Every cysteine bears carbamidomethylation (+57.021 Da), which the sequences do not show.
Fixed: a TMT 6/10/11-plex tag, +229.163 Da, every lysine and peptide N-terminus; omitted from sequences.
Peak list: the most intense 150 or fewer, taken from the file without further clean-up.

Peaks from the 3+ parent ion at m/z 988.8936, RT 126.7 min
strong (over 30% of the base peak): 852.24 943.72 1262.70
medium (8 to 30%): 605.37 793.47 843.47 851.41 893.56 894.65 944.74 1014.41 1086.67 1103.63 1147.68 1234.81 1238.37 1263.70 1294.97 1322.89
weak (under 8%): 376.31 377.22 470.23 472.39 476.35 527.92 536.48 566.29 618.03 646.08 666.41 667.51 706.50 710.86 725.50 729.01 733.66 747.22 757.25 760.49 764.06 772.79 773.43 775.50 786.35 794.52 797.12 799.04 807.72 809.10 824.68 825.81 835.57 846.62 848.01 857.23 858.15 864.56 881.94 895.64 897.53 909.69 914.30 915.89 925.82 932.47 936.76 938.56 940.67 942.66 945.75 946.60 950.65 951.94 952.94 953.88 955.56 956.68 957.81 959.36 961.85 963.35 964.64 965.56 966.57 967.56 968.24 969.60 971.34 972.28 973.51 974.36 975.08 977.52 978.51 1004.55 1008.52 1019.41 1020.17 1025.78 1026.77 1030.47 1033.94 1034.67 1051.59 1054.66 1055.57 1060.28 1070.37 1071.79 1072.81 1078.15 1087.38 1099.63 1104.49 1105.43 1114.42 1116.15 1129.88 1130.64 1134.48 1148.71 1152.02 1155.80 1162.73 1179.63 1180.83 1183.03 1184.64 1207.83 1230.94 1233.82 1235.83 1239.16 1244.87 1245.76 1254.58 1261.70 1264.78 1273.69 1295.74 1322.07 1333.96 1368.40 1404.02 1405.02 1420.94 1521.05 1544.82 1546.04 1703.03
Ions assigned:
* 376.31 = y1
* 476.35 = b2
* 605.37 = b3
* 706.50 = b4
* 733.66 = y2
* 775.50 = b5-H2O
* 793.47 = b5
* 843.47 = y11-NH3 2+ or y11-H2O 2+
* 846.62 = y3
* 852.24 = y11 2+
* 943.72 = y4
* 944.74 = y4 isotope
* 977.52 = b7
* 1034.67 = b8
* 1071.79 = y5
* 1086.67 = y16 2+
* 1147.68 = b9
* 1148.71 = b9 isotope
* 1234.81 = y6
* 1235.83 = y6 isotope
* 1262.70 = b10
* 1263.70 = b10 isotope
* 1294.97 = y20 2+
* 1333.96 = y7
* 1420.94 = y8
* 1544.82 = b13
* 1703.03 = y11
Leading candidate: FVETSPSGLDPNASVYQPLKK
Match confidence: 0.99
Elemental formula: C127[13C]12H221N28[15N]3O39 | Monoisotopic mass: 2963.6577 Da | Error: +0.4 ppm | Share of listed intensity explained: 44% | Cleavages seen: 17 of 20 | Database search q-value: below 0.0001 | Organism: Homo sapiens | Observed mass: 2963.659 Da | Order not fixed by the main ion series: P6-S7, P11-A13

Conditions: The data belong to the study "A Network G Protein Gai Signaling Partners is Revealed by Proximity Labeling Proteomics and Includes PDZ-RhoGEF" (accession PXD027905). The material is from Homo sapiens. Peptides were produced with trypsin as the protease. Fragmentation was carried out by CID, with Orbitrap Fusion as the instrument. The fragment scans are low resolution (about ±0.5 m/z).